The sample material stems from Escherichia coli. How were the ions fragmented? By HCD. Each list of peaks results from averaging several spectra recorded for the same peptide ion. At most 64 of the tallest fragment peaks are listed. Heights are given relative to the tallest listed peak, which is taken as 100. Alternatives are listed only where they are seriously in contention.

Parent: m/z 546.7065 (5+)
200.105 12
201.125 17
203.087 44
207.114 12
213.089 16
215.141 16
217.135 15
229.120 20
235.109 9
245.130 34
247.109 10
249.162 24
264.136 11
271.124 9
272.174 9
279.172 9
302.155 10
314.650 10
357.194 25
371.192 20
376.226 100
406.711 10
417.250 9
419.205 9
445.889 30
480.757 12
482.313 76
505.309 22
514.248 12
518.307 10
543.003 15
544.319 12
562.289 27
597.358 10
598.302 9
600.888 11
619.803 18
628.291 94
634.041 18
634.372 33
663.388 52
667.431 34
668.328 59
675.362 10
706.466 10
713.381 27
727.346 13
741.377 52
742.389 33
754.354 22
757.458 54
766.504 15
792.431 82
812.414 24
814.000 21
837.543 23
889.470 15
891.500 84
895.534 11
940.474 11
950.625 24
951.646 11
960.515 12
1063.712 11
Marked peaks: 271.124 = b2-NH3; 272.174 = y2; 314.650 = b5++; 371.192 = b6++; 406.711 = b7++; 482.313 = y4; 505.309 = y14+++; 514.248 = b4; 543.003 = y15+++; 597.358 = y16+++; 600.888 = y11++; 628.291 = b5; 667.431 = y6; 713.381 = a6; 741.377 = b6; 742.389 = b6 isotope; 757.458 = y14++; 766.504 = y7; 812.414 = b7; 814.000 = y15++; 837.543 = y8; 895.534 = y16++; 940.474 = b8; 950.625 = y9; 1063.712 = y10
Proposed sequence: MRPENLAQYIGQQHLLAVGKPLPR, probability 0.99
PTMs: none
Formula: C122H201N37O32S
Explained intensity: 40%
Backbone bonds with an ion: 15 of 23
Residues the ladder does not order: M1-E4, G11-Q13, G19-K20, P21-L22, P23-R24